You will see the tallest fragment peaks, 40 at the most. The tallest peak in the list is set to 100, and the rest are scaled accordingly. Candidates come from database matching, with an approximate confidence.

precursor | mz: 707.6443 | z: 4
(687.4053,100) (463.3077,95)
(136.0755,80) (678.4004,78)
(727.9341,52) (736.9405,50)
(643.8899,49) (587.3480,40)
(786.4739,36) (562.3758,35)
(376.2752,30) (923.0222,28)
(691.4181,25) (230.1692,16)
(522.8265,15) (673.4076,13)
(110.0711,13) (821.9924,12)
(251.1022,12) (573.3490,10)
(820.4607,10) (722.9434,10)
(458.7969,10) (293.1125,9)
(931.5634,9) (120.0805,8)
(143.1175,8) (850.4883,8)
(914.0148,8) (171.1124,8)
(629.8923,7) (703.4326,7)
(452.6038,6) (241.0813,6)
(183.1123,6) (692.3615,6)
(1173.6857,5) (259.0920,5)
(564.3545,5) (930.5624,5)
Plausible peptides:
1. (tmt)-SK(tmt)LEQELSVVASDYEEVSK(tmt) | 0.99
Mods: a TMT 6/10/11-plex tag on the N-terminus, a TMT 6/10/11-plex tag on K2 and a TMT 6/10/11-plex tag on K19; Monoisotopic mass: 2826.5471 Da; Matched intensity: 88%; Cleavages seen: 14 of 18; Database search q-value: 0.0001; Protein: Paramyosin, long form (Prm, P35415); Residues: 658-676; Observed mass: 2826.548 Da; Residues the ladder does not order: S1-E4, S12-D13
Ion assignments: Y immonium = 136.08 | internal VA-CO = 143.12 | internal VA = 171.11 | cleaved tag = 230.17 | internal EE-H2O = 241.08 | internal EE = 259.09 | internal YE = 293.11 | y1 = 376.28 | b4++ = 458.80 | y2 = 463.31 | b5++ = 522.83 | y3 = 562.38 | b6++ = 587.35 | b7++ = 643.89 | y4-H2O = 673.41 | b8-H2O++ = 678.40 | b8++ = 687.41 | y4 = 691.42 | b9-H2O++ = 727.93 | b9++ = 736.94 | b10++ = 786.47 | y5 = 820.46 | b11++ = 821.99 | b13-H2O++ = 914.01 | b13++ = 923.02 | b6 = 1173.69

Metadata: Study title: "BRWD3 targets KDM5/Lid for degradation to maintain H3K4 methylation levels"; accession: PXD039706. The analysed material came from Drosophila melanogaster. The sample: material: embryos; time: 18-24 h after egg laying; extract: anti-HA immunoprecipitation; mixed conditions: BRWD3-HA IP and Oregon-R control IP, 3 replicates each. The protease here was trypsin. The fragmentation method was HCD, and the measurements were made on Orbitrap Fusion.